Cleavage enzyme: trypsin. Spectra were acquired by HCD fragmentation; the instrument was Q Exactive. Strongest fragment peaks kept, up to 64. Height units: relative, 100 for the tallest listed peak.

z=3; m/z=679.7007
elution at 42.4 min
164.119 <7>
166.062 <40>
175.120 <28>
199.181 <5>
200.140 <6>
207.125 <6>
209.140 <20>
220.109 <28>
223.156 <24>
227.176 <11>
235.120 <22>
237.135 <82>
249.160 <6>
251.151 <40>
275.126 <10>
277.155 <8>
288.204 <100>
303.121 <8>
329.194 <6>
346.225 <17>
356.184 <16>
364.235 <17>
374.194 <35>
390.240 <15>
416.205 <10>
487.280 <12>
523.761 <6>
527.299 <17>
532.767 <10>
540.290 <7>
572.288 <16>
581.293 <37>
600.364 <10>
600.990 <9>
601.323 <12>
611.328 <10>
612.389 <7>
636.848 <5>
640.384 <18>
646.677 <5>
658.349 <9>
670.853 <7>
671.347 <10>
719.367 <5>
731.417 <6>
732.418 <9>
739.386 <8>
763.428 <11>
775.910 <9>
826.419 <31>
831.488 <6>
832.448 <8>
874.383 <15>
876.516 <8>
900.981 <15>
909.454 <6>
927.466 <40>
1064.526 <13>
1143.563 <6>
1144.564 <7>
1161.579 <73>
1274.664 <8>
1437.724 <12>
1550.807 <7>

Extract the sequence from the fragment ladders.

The precursor, m/z 679.7007 with charge state 3+, has neutral mass 2036.080 Da.

y fragments, read from the C-terminus, starting with one water and one proton (19.018):
y1 175.120: +156.102 = R
y2 288.204: +113.084 = L/I
y4 540.290: +252.086 = perhaps D + H (order unknown)
y5 611.328: +71.038 = A
y6 739.386: +128.058 = Q
y7 826.419: +87.033 = S
y8 927.466: +101.047 = T
y9 1064.526: +137.060 = H
y10 1161.579: +97.053 = P
y11 1274.664: +113.085 = L/I
y12 1437.724: +163.060 = Y
y13 1550.807: +113.083 = L/I
MH+ minus the last y ion: 486.28 = a stretch of undetermined residues

b ladder (N-terminus first), start = proton (1.007):
b2 237.135: +236.128 = perhaps H + V (order unknown)
b3 374.194: +137.059 = H
b4 487.280: +113.086 = L/I
b5 600.364: +113.084 = L/I
b6 763.428: +163.064 = Y
b7 876.516: +113.088 = L/I

Partial sequence: {236.128}HLLYLPHTSQA{252.086}LR. Leu and Ile weigh the same, so both are written L.

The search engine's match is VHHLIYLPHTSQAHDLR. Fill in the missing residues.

236.128 Da is VH, whose residues add up to 236.127.
252.086 Da is HD, whose residues add up to 252.086.
The peptide's calculated mass is 2036.070 Da.

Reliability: 99%
Fragment matches: 175.120 is y1; 199.181 is int(LI-CO); 207.125 is int(PH-CO); 209.140 is a2; 223.156 is int(HL-CO); 227.176 is int(LI); 235.120 is int(PH); 237.135 is b2; 249.160 is int(IY-CO); 251.151 is int(HL); 275.126 is int(HH); 277.155 is int(IY); 288.204 is y2; 356.184 is b3-H2O; 364.235 is int(HLI); 374.194 is b3; 390.240 is int(LIY); 487.280 is b4; 523.761 is y9-H2O++; 527.299 is int(HLIY); 532.767 is y9++; 540.290 is y4; 572.288 is y10-H2O++; 581.293 is y10++; 600.364 is b5; 600.990 is y15+++; 601.323 is y15+++ iso1; 611.328 is y5; 646.677 is y16+++; 719.367 is y12++; 739.386 is y6; 763.428 is b6; 775.910 is y13++; 826.419 is y7; 832.448 is y14++; 876.516 is b7; 900.981 is y15++; 909.454 is y8-H2O; 927.466 is y8; 1064.526 is y9; 1143.563 is y10-H2O; 1144.564 is y10-H2O iso1; 1161.579 is y10; 1274.664 is y11; 1437.724 is y12; 1550.807 is y13